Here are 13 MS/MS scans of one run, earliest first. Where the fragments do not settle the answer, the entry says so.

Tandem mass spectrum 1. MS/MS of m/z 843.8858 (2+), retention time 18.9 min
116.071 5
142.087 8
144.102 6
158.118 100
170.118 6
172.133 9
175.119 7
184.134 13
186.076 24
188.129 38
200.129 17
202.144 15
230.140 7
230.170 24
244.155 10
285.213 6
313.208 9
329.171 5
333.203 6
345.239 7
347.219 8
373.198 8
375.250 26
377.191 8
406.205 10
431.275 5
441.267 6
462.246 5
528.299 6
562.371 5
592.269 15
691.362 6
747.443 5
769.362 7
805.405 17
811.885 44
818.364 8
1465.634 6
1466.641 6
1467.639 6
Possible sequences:
- (tmt)-M(ox)QSYNPEGESSGR - high
Calculated monoisotopic mass: 1685.7518 Da
Precursor error: +3.1 ppm
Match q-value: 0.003
Taxon: Mus musculus
Stretches of unproven order: M1-N5, P6-E7, G8-E9, S10-G12
Fragment matches:
116.071 5 n/a
142.087 8 n/a
144.102 6 n/a
158.118 100 n/a
170.118 6 n/a
172.133 9 n/a
175.119 7 y1+
184.134 13 n/a
186.076 24 n/a
188.129 38 n/a
200.129 17 n/a
202.144 15 n/a
230.140 7 n/a
230.170 24 tag ion
244.155 10 n/a
285.213 6 n/a
313.208 9 n/a
329.171 5 n/a
333.203 6 n/a
345.239 7 n/a
347.219 8 n/a
373.198 8 n/a
375.250 26 n/a
377.191 8 n/a
406.205 10 y4+
431.275 5 n/a
441.267 6 b2-CH4SO+
462.246 5 n/a
528.299 6 b3-CH4SO+
562.371 5 n/a
592.269 15 y6+
691.362 6 b4-CH4SO+
747.443 5 n/a
769.362 7 n/a
805.405 17 b5-CH4SO+
811.885 44 parent-CH4SO++
818.364 8 y8+
1465.634 6 n/a
1466.641 6 n/a
1467.639 6 n/a

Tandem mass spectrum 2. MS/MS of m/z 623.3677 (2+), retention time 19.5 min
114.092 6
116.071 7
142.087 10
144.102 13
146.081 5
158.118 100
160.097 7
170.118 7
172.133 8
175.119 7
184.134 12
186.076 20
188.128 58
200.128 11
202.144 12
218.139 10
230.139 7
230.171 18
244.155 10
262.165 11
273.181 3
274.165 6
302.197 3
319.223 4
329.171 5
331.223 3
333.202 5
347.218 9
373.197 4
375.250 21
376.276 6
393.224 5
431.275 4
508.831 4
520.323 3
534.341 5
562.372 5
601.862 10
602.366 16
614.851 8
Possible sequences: unassigned

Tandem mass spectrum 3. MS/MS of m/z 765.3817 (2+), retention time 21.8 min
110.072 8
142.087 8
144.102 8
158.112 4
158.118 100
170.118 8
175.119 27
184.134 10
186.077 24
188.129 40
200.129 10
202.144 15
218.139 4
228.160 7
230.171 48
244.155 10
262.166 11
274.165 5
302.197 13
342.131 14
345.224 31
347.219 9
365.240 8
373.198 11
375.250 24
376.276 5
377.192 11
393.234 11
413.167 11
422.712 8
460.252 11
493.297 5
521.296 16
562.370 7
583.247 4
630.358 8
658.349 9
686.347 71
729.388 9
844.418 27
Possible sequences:
- (tmt)-YQHADPEDAVR - very high
Calculated monoisotopic mass: 1528.7473 Da
Precursor error: +1.0 ppm
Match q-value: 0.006
Taxon: Mus musculus
Stretches of unproven order: P6-E7, A9-V10
Fragment matches:
110.072 8 Imm-H
142.087 8 n/a
144.102 8 n/a
158.112 4 n/a
158.118 100 n/a
170.118 8 n/a
175.119 27 y1+
184.134 10 n/a
186.077 24 n/a
188.129 40 n/a
200.129 10 n/a
202.144 15 n/a
218.139 4 n/a
228.160 7 n/a
230.171 48 tag ion
244.155 10 n/a
262.166 11 n/a
274.165 5 n/a
302.197 13 n/a
342.131 14 int DPE
345.224 31 y3+
347.219 9 n/a
365.240 8 a1+
373.198 11 n/a
375.250 24 n/a
376.276 5 n/a
377.192 11 n/a
393.234 11 b1+
413.167 11 int ADPE
422.712 8 b5++
460.252 11 y4+
493.297 5 a2+
521.296 16 b2+
562.370 7 n/a
583.247 4 n/a
630.358 8 a3+
658.349 9 b3+
686.347 71 y6+
729.388 9 b4+
844.418 27 b5+

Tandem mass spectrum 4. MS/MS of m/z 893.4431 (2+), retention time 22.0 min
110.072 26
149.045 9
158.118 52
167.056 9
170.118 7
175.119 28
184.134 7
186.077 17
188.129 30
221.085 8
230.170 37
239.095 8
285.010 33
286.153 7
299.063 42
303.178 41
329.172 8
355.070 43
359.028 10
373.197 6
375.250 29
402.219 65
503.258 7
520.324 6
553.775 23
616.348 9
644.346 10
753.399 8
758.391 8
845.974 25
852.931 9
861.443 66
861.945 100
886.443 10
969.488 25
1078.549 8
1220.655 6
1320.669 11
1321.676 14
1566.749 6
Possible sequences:
- (tmt)-GDLENQM(ox)HIAEQR - very high
Calculated monoisotopic mass: 1784.8678 Da
Precursor error: +2.1 ppm
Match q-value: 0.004
Taxon: Mus musculus
Stretches of unproven order: G1-D2, L3-E4, A10-E11
Fragment matches:
110.072 26 Imm-H
149.045 9 n/a
158.118 52 n/a
167.056 9 n/a
170.118 7 n/a
175.119 28 y1+
184.134 7 n/a
186.077 17 n/a
188.129 30 n/a
221.085 8 n/a
230.170 37 tag ion
239.095 8 n/a
285.010 33 n/a
286.153 7 y2-NH3+
299.063 42 n/a
303.178 41 y2+
329.172 8 n/a
355.070 43 n/a
359.028 10 n/a
373.197 6 n/a
375.250 29 n/a
402.219 65 b2+
503.258 7 y4+
520.324 6 n/a
553.775 23 n/a
616.348 9 y5+
644.346 10 b4+
753.399 8 y6+
758.391 8 b5+
845.974 25 n/a
852.931 9 n/a
861.443 66 parent-CH4SO++
861.945 100 parent-CH4SO++ M+1
886.443 10 b6+
969.488 25 b7-CH4SO+
1078.549 8 n/a
1220.655 6 n/a
1320.669 11 y11-CH4SO+
1321.676 14 y11-CH4SO+ M+1
1566.749 6 n/a

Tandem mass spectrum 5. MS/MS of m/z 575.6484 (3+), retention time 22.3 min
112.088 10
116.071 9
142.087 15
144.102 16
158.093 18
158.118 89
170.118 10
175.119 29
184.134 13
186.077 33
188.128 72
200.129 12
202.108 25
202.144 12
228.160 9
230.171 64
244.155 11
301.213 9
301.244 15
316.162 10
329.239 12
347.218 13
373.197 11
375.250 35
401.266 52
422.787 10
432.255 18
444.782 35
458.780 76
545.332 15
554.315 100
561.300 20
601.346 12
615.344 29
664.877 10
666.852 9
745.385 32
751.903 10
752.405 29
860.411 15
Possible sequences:
- (tmt)-VK(tmt)DDM(ox)TEVTGR - high
Calculated monoisotopic mass: 1723.9180 Da
Precursor error: +3.1 ppm
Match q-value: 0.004
Taxon: Mus musculus
Stretches of unproven order: K2-D3, M5-T6, V8-G10
Fragment matches:
112.088 10 Imm-R-NH3
116.071 9 n/a
142.087 15 n/a
144.102 16 n/a
158.093 18 y1-NH3+
158.118 89 n/a
170.118 10 n/a
175.119 29 y1+
184.134 13 n/a
186.077 33 n/a
188.128 72 n/a
200.129 12 n/a
202.108 25 n/a
202.144 12 n/a
228.160 9 n/a
230.171 64 tag ion
244.155 11 n/a
301.213 9 n/a
301.244 15 a1+
316.162 10 y3-NH3+
329.239 12 b1+
347.218 13 n/a
373.197 11 n/a
375.250 35 n/a
401.266 52 b3++
422.787 10 n/a
432.255 18 y4+
444.782 35 n/a
458.780 76 b4++
545.332 15 n/a
554.315 100 parent-CH4SO+++
561.300 20 y5+
601.346 12 n/a
615.344 29 n/a
664.877 10 n/a
666.852 9 n/a
745.385 32 y7-CH4SO+
751.903 10 n/a
752.405 29 n/a
860.411 15 y8-CH4SO+

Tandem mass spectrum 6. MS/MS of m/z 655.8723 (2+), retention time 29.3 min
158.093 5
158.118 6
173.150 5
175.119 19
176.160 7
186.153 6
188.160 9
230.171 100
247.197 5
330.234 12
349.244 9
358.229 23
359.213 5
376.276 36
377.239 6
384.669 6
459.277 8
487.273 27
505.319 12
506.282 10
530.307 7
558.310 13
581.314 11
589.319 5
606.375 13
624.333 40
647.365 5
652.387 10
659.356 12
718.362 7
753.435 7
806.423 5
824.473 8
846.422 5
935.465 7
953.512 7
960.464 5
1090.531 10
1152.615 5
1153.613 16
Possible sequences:
- (tmt)-QEATFEK(tmt) - very high
Calculated monoisotopic mass: 1309.7284 Da
Precursor error: +1.3 ppm
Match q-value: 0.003
Taxon: Mus musculus
Stretches of unproven order: none
Fragment matches:
158.093 5 n/a
158.118 6 n/a
173.150 5 n/a
175.119 19 n/a
176.160 7 n/a
186.153 6 n/a
188.160 9 n/a
230.171 100 tag ion
247.197 5 n/a
330.234 12 a1+
349.244 9 n/a
358.229 23 b1+
359.213 5 n/a
376.276 36 y1+
377.239 6 n/a
384.669 6 n/a
459.277 8 a2+
487.273 27 b2+
505.319 12 y2+
506.282 10 n/a
530.307 7 n/a
558.310 13 b3+
581.314 11 n/a
589.319 5 n/a
606.375 13 n/a
624.333 40 n/a
647.365 5 parent-NH3++
652.387 10 y3+
659.356 12 b4+
718.362 7 n/a
753.435 7 y4+
806.423 5 b5+
824.473 8 y5+
846.422 5 n/a
935.465 7 b6+
953.512 7 y6+
960.464 5 n/a
1090.531 10 n/a
1152.615 5 n/a
1153.613 16 n/a

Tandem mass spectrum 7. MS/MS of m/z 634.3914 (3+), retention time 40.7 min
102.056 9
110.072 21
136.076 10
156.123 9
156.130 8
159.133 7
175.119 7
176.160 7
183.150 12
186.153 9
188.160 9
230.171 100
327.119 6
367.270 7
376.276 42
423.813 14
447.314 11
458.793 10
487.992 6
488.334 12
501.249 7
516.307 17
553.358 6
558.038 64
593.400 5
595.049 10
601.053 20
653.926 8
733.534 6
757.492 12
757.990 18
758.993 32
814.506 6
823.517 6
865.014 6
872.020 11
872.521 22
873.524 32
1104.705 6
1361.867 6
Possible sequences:
- (ac)-QLFRPIEELK(tmt)K(tmt) - high
Calculated monoisotopic mass: 1900.1552 Da
Precursor error: -1.5 ppm
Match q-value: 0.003
Taxon: Mus musculus
Stretches of unproven order: Q1-I6
Fragment matches:
102.056 9 Imm-E
110.072 21 n/a
136.076 10 n/a
156.123 9 n/a
156.130 8 n/a
159.133 7 n/a
175.119 7 n/a
176.160 7 n/a
183.150 12 n/a
186.153 9 n/a
188.160 9 n/a
230.171 100 tag ion
327.119 6 n/a
367.270 7 y2++
376.276 42 y1+
423.813 14 y3++
447.314 11 n/a
458.793 10 n/a
487.992 6 n/a
488.334 12 y4++
501.249 7 n/a
516.307 17 n/a
553.358 6 n/a
558.038 64 n/a
593.400 5 n/a
595.049 10 n/a
601.053 20 n/a
653.926 8 n/a
733.534 6 y2+
757.492 12 n/a
757.990 18 n/a
758.993 32 n/a
814.506 6 n/a
823.517 6 n/a
865.014 6 n/a
872.020 11 n/a
872.521 22 n/a
873.524 32 n/a
1104.705 6 y5+
1361.867 6 n/a

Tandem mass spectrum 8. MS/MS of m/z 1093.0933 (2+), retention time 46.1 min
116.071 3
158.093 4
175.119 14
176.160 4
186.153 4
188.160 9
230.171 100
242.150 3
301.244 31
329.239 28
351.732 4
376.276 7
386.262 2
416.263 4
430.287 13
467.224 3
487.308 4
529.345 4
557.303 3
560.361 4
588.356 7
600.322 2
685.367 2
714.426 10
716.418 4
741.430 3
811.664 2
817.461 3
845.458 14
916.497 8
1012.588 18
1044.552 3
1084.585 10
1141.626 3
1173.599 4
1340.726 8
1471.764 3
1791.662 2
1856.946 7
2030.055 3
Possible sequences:
- (tmt)-VTGTQEAQEGLQGQLGALR - very high
Calculated monoisotopic mass: 2184.1701 Da
Precursor error: +0.9 ppm
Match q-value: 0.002
Stretches of unproven order: G10-Q12, G13-Q14, G16-L18
Fragment matches:
116.071 3 n/a
158.093 4 y1-NH3+
175.119 14 y1+
176.160 4 n/a
186.153 4 n/a
188.160 9 n/a
230.171 100 tag ion
242.150 3 int LQ
301.244 31 a1+
329.239 28 b1+
351.732 4 n/a
376.276 7 n/a
386.262 2 n/a
416.263 4 y4+
430.287 13 b2+
467.224 3 n/a
487.308 4 b3+
529.345 4 y5+
557.303 3 n/a
560.361 4 a4+
588.356 7 b4+
600.322 2 n/a
685.367 2 n/a
714.426 10 y7+
716.418 4 b5+
741.430 3 n/a
811.664 2 n/a
817.461 3 a6+
845.458 14 b6+
916.497 8 b7+
1012.588 18 y10+
1044.552 3 b8+
1084.585 10 parent-NH3++
1141.626 3 y11+
1173.599 4 b9+
1340.726 8 y13+
1471.764 3 b12+
1791.662 2 n/a
1856.946 7 y18+
2030.055 3 n/a

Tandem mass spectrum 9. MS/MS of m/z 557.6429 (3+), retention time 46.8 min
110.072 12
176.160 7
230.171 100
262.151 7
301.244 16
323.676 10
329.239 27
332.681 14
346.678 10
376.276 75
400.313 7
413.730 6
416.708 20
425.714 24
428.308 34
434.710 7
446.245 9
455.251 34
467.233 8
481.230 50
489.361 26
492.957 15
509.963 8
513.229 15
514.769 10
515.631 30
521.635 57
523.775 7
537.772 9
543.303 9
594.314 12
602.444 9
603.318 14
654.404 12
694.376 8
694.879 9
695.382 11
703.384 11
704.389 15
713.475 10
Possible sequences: unknown

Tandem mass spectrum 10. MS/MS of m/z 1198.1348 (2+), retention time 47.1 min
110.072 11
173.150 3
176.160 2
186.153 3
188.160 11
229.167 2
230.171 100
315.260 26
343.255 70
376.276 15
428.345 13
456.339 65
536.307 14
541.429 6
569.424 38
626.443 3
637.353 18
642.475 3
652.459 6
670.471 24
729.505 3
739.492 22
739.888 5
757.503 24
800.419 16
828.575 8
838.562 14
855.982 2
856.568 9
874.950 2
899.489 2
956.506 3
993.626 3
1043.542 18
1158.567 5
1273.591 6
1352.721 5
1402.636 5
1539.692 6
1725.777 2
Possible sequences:
- (tmt)-LLLTSVHEDDSGVYTC(cam)K(tmt) - very high
Calculated monoisotopic mass: 2394.2507 Da
Precursor error: +1.8 ppm
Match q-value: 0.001
Taxon: Mus musculus
Stretches of unproven order: none
Fragment matches:
110.072 11 Imm-H
173.150 3 n/a
176.160 2 n/a
186.153 3 n/a
188.160 11 n/a
229.167 2 n/a
230.171 100 tag ion
315.260 26 a1+
343.255 70 b1+
376.276 15 y1+
428.345 13 a2+
456.339 65 b2+
536.307 14 y2+
541.429 6 a3+
569.424 38 b3+
626.443 3 n/a
637.353 18 y3+
642.475 3 a4+
652.459 6 b4-H2O+
670.471 24 b4+
729.505 3 a5+
739.492 22 b5-H2O+
739.888 5 b12-H2O++
757.503 24 b5+
800.419 16 y4+
828.575 8 a6+
838.562 14 b6-H2O+
855.982 2 n/a
856.568 9 b6+
874.950 2 n/a
899.489 2 y5+
956.506 3 y6+
993.626 3 b7+
1043.542 18 y7+
1158.567 5 y8+
1273.591 6 y9+
1352.721 5 b10+
1402.636 5 y10+
1539.692 6 y11+
1725.777 2 n/a

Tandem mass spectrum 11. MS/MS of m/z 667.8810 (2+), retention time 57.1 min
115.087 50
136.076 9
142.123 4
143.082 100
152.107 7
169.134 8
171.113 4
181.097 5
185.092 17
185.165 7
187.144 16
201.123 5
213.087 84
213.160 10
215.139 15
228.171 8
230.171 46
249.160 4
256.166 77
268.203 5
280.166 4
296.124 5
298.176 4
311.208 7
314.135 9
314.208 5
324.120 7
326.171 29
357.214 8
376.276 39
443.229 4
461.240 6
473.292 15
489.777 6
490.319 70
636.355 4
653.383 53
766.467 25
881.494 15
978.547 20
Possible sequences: unassigned

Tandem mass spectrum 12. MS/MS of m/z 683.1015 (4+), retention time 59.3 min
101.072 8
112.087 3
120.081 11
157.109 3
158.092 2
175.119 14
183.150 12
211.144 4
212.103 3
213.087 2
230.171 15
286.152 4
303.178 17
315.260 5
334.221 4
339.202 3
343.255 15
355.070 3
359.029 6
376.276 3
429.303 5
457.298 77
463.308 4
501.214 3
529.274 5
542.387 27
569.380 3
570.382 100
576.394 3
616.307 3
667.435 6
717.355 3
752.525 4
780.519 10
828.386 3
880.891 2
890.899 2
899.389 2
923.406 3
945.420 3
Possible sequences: unassigned

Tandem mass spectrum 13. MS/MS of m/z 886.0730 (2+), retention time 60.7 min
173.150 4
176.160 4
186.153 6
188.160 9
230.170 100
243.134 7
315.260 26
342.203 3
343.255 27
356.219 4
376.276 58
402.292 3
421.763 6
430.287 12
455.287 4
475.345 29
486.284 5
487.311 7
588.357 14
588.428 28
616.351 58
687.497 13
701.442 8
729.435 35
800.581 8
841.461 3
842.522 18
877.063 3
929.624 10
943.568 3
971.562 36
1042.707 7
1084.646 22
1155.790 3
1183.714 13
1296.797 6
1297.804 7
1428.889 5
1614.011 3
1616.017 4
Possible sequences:
- (tmt)-ISGEIIELVLVK(tmt) - very high
Calculated monoisotopic mass: 1770.1272 Da
Precursor error: +2.4 ppm
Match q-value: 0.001
Taxon: Mus musculus
Stretches of unproven order: none
Fragment matches:
173.150 4 n/a
176.160 4 n/a
186.153 6 n/a
188.160 9 n/a
230.170 100 tag ion
243.134 7 int EI
315.260 26 a1+
342.203 3 int ELV
343.255 27 b1+
356.219 4 int EII
376.276 58 y1+
402.292 3 a2+
421.763 6 n/a
430.287 12 b2+
455.287 4 int IELV
475.345 29 y2+
486.284 5 n/a
487.311 7 b3+
588.357 14 a4+
588.428 28 y3+
616.351 58 b4+
687.497 13 y4+
701.442 8 a5+
729.435 35 b5+
800.581 8 y5+
841.461 3 n/a
842.522 18 b6+
877.063 3 parent-H2O++
929.624 10 y6+
943.568 3 a7+
971.562 36 b7+
1042.707 7 y7+
1084.646 22 b8+
1155.790 3 y8+
1183.714 13 b9+
1296.797 6 b10+
1297.804 7 b10+ M+1
1428.889 5 y11+
1614.011 3 n/a
1616.017 4 n/a

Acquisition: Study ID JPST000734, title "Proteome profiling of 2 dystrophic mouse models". Species of origin: Mus musculus. The sample: strain: C57BL/6 background; material: tibialis anterior muscle; health: mixed: healthy and Duchenne muscular dystrophy models; time: 16 weeks of age; multiplexed genotypes: wild type, mdx, mdx52 (3 mice each); fraction: IEF fraction 51. Peptides were produced with trypsin as the protease. The mass spectrometer used was Q Exactive, with HCD as the fragmentation method.